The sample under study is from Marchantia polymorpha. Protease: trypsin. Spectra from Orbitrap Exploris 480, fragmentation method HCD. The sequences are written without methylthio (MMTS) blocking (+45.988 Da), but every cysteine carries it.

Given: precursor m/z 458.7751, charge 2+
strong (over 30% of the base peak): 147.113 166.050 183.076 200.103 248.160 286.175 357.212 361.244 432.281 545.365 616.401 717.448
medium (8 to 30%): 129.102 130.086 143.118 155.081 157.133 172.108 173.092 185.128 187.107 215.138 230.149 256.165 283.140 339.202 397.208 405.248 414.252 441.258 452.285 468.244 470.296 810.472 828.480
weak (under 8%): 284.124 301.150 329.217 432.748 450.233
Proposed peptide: AQTALAITK
How sure: firm
Molecular formula: C40H73N11O13
Theoretical neutral mass: 915.5389 Da
Explained intensity: 83%
Backbone bonds with an ion: 7 of 8
Protein's organism: Marchantia polymorpha
Order not shown by the fragments: A1-Q2
What each peak is: 147.113 (y1), 248.160 (y2), 361.244 (y3), 432.281 (y4), 545.365 (y5), 616.401 (y6), 717.448 (y7), 200.103 (b2), 301.150 (b3), 129.102 (y1-H2O), 130.086 (y1-NH3), 230.149 (y2-H2O), 828.480 (y8-NH3), 414.252 (y8-H2O++), 183.076 (b2-NH3), 283.140 (b3-H2O), 284.124 (b3-NH3), 468.244 (b5-NH3), 172.108 (a2), 155.081 (int TA-H2O), 157.133 (int AL-CO), 173.092 (int TA), 185.128 (int AL), 215.138 (int IT), 256.165 (int ALA), 286.175 (int TAL), 357.212 (int TALA)